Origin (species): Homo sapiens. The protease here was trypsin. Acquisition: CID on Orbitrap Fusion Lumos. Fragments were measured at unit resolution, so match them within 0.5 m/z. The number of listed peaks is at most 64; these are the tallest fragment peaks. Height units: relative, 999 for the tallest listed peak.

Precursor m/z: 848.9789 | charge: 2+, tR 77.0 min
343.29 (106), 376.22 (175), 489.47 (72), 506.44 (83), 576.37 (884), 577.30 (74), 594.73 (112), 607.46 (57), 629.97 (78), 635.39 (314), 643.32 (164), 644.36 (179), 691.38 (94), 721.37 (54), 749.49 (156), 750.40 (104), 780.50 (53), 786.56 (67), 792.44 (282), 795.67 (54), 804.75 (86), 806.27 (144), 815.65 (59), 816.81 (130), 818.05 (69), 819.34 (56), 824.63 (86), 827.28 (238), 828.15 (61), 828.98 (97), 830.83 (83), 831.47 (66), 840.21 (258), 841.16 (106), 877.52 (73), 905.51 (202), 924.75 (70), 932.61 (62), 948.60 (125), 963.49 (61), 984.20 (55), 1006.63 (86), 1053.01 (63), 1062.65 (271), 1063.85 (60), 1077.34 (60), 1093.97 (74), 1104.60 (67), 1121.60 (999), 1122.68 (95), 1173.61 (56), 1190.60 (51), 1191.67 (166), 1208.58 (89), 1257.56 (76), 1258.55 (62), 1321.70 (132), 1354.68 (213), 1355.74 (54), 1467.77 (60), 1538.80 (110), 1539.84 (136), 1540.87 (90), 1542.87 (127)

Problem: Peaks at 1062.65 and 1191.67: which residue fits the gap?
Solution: With a residue mass of 129.04, glutamate (E) matches the gap of 129.02.

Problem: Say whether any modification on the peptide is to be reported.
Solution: Yes, it bears a TMT 6/10/11-plex tag on the N-terminus and a TMT 6/10/11-plex tag on K11.

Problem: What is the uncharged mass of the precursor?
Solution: 1695.943 Da, the result of (m/z minus 1.00728) times 2.

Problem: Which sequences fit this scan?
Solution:
1. [TMT6plex]-LYENGVTDSLK[TMT6plex] (confidence 0.99)

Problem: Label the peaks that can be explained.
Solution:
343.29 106 b1
376.22 175 y1
489.47 72 y2
506.44 83 b2
576.37 884 y3
577.30 74 y3 isotope
594.73 112 ?
607.46 57 a3
629.97 78 ?
635.39 314 b3
643.32 164 ?
644.36 179 ?
691.38 94 y4
721.37 54 a4
749.49 156 b4
750.40 104 ?
780.50 53 ?
786.56 67 ?
792.44 282 y5
795.67 54 ?
804.75 86 ?
806.27 144 ?
815.65 59 ?
816.81 130 ?
818.05 69 ?
819.34 56 ?
824.63 86 ?
827.28 238 ?
828.15 61 ?
828.98 97 ?
830.83 83 ?
831.47 66 ?
840.21 258 precursor-H2O^2+
841.16 106 ?
877.52 73 a6
905.51 202 b6
924.75 70 ?
932.61 62 ?
948.60 125 y7
963.49 61 ?
984.20 55 ?
1006.63 86 b7
1053.01 63 ?
1062.65 271 y8
1063.85 60 ?
1077.34 60 ?
1093.97 74 ?
1104.60 67 b8-NH3
1121.60 999 b8
1122.68 95 b8 isotope
1173.61 56 y9-H2O
1190.60 51 b9-H2O
1191.67 166 y9
1208.58 89 b9
1257.56 76 ?
1258.55 62 ?
1321.70 132 b10
1354.68 213 y10
1355.74 54 y10 isotope
1467.77 60 ?
1538.80 110 ?
1539.84 136 ?
1540.87 90 ?
1542.87 127 ?

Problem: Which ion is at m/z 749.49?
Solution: It is b4 at m/z 749.49: the first 4 residues (LYEN), charge 1+.

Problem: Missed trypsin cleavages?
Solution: No missed sites.